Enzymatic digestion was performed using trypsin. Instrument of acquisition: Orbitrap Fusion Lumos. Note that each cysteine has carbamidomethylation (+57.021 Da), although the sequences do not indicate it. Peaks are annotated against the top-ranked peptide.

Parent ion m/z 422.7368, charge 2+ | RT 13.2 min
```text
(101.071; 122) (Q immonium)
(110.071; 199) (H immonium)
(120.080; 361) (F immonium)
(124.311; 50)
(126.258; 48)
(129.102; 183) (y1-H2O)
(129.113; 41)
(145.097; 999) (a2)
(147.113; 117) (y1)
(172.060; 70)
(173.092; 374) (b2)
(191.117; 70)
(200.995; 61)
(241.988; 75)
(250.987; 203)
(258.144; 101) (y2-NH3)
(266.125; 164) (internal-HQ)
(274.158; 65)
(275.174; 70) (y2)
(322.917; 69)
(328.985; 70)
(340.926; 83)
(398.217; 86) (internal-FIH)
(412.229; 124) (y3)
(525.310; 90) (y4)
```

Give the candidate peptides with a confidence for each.
1. TAFIHQK (98%)

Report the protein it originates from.
Aladin seven-bladed propeller domain-containing protein (XELAEV_18013592mg, A0A974DPV8), residues 67 to 73 (other genes whose proteins hold it: 1).